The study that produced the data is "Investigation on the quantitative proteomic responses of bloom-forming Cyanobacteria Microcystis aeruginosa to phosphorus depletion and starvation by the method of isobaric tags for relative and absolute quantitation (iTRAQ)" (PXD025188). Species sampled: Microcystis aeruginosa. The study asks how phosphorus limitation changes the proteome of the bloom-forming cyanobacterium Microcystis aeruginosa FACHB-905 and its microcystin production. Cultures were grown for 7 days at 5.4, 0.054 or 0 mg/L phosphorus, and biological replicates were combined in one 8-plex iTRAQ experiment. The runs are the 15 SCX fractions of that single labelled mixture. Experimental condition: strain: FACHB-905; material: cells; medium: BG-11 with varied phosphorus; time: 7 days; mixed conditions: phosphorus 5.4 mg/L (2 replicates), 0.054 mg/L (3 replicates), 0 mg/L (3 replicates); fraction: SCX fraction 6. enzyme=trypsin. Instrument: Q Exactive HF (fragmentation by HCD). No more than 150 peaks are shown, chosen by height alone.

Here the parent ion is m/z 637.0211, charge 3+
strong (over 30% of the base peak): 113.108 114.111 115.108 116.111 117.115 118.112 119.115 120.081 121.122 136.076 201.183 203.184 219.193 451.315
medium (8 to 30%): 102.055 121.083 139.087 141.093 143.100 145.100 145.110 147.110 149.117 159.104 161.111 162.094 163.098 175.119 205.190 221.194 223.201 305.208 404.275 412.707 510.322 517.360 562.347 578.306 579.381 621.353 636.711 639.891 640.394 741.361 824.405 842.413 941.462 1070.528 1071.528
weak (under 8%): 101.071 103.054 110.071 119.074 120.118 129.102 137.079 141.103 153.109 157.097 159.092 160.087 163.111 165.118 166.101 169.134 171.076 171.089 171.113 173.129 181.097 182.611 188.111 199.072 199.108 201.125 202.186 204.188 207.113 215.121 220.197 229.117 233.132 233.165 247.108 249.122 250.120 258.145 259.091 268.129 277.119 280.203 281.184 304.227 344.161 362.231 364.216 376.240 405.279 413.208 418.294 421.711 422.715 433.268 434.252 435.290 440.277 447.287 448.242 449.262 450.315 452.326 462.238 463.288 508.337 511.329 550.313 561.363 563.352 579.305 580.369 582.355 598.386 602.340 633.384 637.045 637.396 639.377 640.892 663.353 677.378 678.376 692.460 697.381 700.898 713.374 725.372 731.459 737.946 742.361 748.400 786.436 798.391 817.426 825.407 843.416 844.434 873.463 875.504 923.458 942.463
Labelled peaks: 451.315 is y1, 579.381 is y2, 692.460 is y3, 362.231 is b1, 449.262 is b2, 578.306 is b3, 741.361 is b4, 842.413 is b5, 941.462 is b6, 1070.528 is b7, 561.363 is y2-H2O, 562.347 is y2-NH3, 824.405 is b5-H2O, 923.458 is b6-H2O, 550.313 is a3, 713.374 is a4, 101.071 is imm Q, 102.055 is imm E, 136.076 is imm Y, 305.208 is tag ion, 113.108 is reporter ion, 114.111 is reporter ion, 115.108 is reporter ion, 116.111 is reporter ion, 117.115 is reporter ion, 118.112 is reporter ion, 119.115 is reporter ion, 120.118 is reporter ion, 121.122 is reporter ion, 137.079 is imm Y M+1, 563.352 is y2-NH3 M+1, 579.305 is b3 M+1, 742.361 is b4 M+1, 825.407 is b5-H2O M+1, 843.416 is b5 M+1, 942.463 is b6 M+1, 1071.528 is b7 M+1
Matches:
- [iTRAQ8plex]-GSEYTVEFLQK[iTRAQ8plex], 99%
PTMs: an iTRAQ 8-plex tag on the N-terminus and an iTRAQ 8-plex tag on K11
Matched intensity: 45%
Bond coverage: 10 of 10
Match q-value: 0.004
From protein: Nitrogen regulatory protein P-II (glnB, B0JI06)
Protein positions: 48-58
Protein's organism: Microcystis aeruginosa
Precursor neutral mass: 1908.041 Da
Order taken from the database: none